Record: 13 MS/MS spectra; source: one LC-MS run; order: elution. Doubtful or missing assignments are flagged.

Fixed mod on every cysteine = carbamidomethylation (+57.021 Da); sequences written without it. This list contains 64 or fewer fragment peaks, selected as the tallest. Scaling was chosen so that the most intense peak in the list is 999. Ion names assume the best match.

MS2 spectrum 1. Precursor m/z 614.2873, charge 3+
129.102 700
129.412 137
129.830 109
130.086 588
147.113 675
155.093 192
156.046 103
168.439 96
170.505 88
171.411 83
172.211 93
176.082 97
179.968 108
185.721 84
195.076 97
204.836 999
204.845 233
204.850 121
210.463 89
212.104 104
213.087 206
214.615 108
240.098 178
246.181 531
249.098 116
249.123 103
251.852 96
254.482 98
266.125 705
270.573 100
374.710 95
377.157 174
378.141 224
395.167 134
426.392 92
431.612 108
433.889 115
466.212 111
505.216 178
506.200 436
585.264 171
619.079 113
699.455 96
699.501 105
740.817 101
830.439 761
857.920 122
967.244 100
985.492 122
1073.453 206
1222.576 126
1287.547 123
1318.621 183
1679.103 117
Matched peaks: -
Peptide matches: unidentified

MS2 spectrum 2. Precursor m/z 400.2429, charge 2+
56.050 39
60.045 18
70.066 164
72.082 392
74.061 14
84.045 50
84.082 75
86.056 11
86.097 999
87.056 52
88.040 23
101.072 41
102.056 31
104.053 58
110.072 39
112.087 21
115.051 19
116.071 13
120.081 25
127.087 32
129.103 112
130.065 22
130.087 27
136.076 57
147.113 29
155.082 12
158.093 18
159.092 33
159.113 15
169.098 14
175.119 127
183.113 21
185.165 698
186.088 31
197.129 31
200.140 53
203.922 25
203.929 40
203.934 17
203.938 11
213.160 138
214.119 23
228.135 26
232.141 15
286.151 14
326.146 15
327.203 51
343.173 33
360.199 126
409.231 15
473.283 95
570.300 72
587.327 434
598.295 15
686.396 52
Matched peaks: imm. V 72.08, imm. Q-NH3 84.05, imm. L/I 86.10, imm. N 87.06, imm. Q 101.07, imm. R-NH3 112.09, y1-NH3 158.09, y1 175.12, a2 185.17, int(GQ) 186.09, int(NL-CO) 200.14, b2 213.16, int(VN) 214.12, int(NL) 228.14, y2-NH3 286.15, b3 327.20, y3-NH3 343.17, y3 360.20, y4 473.28, y5-NH3 570.30, y5 587.33, y6 686.40
Peptide matches:
1) LVNLGQR (strong, 85%)
Mods: none | Calculated monoisotopic mass: 798.4712 Da | Backbone bonds with an ion: 5 of 6

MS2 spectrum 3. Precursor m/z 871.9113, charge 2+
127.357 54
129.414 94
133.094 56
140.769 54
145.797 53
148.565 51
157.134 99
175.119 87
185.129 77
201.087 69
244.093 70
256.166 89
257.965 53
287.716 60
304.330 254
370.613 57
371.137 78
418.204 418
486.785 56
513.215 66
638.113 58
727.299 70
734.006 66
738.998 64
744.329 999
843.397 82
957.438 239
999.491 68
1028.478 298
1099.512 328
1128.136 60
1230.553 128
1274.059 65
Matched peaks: -
Peptide matches: unknown

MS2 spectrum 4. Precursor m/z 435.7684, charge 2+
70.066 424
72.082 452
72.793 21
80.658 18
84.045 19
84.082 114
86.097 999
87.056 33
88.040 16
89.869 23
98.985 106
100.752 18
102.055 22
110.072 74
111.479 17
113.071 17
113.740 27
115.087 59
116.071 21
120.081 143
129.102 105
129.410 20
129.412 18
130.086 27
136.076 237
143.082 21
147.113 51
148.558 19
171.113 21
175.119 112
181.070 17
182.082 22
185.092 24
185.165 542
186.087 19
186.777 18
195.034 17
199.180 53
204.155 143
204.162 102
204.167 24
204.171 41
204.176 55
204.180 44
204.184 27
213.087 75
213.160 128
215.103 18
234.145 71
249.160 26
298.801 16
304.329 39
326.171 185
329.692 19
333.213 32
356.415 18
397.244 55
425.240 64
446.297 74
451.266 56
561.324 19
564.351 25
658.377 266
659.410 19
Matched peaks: imm. P 70.07, imm. V 72.08, imm. K-NH3 84.08, imm. L/I 86.10, imm. D 88.04, y1-H2O 129.10, y1-NH3 130.09, y1 147.11, int(PD-CO) 185.09, a2 185.17, int(PD) 213.09, b2 213.16, y2 234.15, int(LPD) 326.17, y6++ 329.69, y3 333.21, a4 397.24, b4 425.24, y4 446.30, y5 561.32, y6 658.38
Peptide matches:
1) VLPDLVSK (strong, 90%)
Mods: none | Calculated monoisotopic mass: 869.5222 Da | Backbone bonds with an ion: 6 of 7

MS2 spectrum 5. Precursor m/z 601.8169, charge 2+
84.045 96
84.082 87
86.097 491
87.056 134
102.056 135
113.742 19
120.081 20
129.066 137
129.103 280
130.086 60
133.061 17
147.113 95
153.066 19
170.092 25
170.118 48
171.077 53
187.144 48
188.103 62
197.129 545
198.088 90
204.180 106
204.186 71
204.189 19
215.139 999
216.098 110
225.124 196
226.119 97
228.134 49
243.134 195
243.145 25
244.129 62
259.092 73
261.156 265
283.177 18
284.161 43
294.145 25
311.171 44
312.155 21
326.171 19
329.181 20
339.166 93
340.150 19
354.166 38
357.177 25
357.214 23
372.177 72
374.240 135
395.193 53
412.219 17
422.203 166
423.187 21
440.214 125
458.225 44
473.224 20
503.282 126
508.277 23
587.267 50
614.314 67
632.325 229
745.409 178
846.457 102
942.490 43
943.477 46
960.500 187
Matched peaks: imm. E-H2O 84.05, imm. K-NH3 84.08, imm. L/I 86.10, imm. E 102.06, y1-H2O 129.10, y1-NH3 130.09, y1 147.11, a2 215.14, b2-H2O 225.12, int(VQ) 228.13, b2 243.13, y3-H2O 243.15, y3-NH3 244.13, y3 261.16, b3-H2O 326.17, int(EVQ-H2O) 339.17, int(EVQ) 357.18, y4-NH3 357.21, y4 374.24, int(TEVQ) 458.23, b4 473.22, y5 503.28, y6-NH3 614.31, y9-NH3 943.48, y9 960.50
Peptide matches:
1) LETEVQELGGK (strong, 95%)
Mods: none | Calculated monoisotopic mass: 1201.6190 Da | Backbone bonds with an ion: 6 of 10

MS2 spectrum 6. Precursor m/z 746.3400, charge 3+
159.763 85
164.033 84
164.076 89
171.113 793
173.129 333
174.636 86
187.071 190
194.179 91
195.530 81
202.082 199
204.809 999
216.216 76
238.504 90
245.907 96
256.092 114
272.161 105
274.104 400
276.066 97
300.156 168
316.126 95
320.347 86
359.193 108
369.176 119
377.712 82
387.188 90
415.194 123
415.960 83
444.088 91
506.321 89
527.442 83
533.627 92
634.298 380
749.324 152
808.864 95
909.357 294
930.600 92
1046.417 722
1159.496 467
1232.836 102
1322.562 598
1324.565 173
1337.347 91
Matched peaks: -
Peptide matches: no reliable match

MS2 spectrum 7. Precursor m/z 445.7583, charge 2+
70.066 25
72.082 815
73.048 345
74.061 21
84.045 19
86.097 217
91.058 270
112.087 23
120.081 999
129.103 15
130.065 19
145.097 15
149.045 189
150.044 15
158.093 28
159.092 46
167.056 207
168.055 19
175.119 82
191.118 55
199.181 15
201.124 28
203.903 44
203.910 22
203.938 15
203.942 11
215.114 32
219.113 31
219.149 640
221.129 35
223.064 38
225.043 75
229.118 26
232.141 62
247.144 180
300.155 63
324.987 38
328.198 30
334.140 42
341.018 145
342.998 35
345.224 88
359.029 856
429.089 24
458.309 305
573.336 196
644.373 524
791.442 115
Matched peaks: imm. V 72.08, imm. E-H2O 84.05, imm. L/I 86.10, imm. R-NH3 112.09, imm. F 120.08, y1-NH3 158.09, y1 175.12, int(VE-CO) 201.12, y2-NH3 215.11, a2 219.15, int(VE) 229.12, y2 232.14, b2 247.14, int(EGL) 300.16, y3-NH3 328.20, y3 345.22, y4 458.31, y6 644.37
Peptide matches:
1) FVEGLLGR (strong, 85%)
Mods: none | Calculated monoisotopic mass: 889.5022 Da | Backbone bonds with an ion: 5 of 7

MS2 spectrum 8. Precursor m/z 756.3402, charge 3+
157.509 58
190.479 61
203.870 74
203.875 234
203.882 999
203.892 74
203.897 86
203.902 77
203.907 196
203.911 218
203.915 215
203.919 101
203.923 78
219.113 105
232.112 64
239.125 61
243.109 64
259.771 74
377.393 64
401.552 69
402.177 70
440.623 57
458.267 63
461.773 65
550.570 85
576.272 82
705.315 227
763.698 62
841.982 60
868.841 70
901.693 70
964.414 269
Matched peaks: b2 219.11, y5 576.27, y6 705.32, y8 964.41
Peptide matches:
1) FAIVANECDPSVCVEGTNER (weak, 60%)

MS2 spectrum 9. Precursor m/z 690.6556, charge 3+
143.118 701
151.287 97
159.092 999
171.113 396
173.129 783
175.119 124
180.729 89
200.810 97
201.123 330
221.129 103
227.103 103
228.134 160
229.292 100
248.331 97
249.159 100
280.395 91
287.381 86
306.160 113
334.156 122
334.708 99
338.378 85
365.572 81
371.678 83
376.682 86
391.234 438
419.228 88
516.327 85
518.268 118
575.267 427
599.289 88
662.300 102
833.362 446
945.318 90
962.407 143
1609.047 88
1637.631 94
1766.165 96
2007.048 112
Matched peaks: a2 143.12, imm. W 159.09, b2 171.11, int(TV-CO) 173.13, int(TV) 201.12, int(PE) 227.10, b3 228.13, int(FW-CO) 306.16, int(FW) 334.16, int(TVAF) 419.23, y5 575.27, y6 662.30, y8 833.36, y9 962.41
Peptide matches:
1) GLGETVAFFWEGNSPEDSK (strong, 90%)
Mods: none | Calculated monoisotopic mass: 2068.9378 Da | Backbone bonds with an ion: 6 of 18

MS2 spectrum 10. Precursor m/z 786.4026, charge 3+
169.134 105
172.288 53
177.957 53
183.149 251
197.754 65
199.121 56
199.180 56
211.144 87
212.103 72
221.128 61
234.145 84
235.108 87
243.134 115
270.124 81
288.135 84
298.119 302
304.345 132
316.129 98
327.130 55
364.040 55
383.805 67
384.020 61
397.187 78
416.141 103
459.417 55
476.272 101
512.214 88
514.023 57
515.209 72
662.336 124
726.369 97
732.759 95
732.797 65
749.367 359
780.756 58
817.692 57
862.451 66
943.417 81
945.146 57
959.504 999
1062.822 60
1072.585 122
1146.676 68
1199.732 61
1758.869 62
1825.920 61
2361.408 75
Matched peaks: int(IP-CO) 183.15, int(IP) 211.14, y2 234.15, int(EL) 243.13, a2 288.14, b2-H2O 298.12, b2 316.13, b3-H2O 397.19, int(DAND) 416.14, y4 476.27, b4-H2O 512.21, y6 662.34, y7 749.37, y8 862.45, b8 943.42, y9 959.50, y10 1072.59
Peptide matches:
1) EWVDANDIGATIIPLSGELESK (strong, 90%)
Mods: none | Calculated monoisotopic mass: 2356.1798 Da | Backbone bonds with an ion: 9 of 21

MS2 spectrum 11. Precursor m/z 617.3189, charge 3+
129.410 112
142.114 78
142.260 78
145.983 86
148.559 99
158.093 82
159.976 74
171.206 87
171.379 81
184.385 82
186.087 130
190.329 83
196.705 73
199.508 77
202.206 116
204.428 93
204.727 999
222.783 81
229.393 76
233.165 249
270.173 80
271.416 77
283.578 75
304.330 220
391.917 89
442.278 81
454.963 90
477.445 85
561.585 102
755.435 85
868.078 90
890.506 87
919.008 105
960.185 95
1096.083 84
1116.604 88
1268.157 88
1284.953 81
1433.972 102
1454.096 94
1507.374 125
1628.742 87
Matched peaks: y6 755.44
Peptide matches:
1) GAQNPSQAIMPMLNHLK (weak, 55%)

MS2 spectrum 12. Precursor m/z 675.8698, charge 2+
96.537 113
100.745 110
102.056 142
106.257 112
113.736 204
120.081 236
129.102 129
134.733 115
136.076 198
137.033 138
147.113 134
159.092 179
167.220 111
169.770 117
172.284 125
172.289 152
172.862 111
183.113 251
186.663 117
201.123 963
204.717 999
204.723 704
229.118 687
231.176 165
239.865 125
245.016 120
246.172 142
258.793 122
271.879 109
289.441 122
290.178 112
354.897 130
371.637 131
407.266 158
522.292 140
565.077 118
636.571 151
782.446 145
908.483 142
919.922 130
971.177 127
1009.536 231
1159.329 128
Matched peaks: a1 102.06, imm. F 120.08, y1-H2O 129.10, y1 147.11, imm. W 159.09, a2 201.12, b2 229.12, y3 407.27, y4 522.29, y7 908.48, y8 1009.54
Peptide matches:
1) EVITSLWDFLK (strong, 90%)
Mods: none | Calculated monoisotopic mass: 1349.7231 Da | Backbone bonds with an ion: 6 of 10

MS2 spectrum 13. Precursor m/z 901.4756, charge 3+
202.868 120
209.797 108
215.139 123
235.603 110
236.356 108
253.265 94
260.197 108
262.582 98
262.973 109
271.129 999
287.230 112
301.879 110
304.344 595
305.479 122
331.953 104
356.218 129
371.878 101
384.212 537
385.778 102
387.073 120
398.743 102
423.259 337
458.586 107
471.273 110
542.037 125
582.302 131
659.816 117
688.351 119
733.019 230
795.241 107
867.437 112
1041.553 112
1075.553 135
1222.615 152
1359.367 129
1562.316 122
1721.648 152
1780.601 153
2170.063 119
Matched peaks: -
Peptide matches: no confident match

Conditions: The peptides result from digestion with trypsin. Note that the instrument was Q Exactive.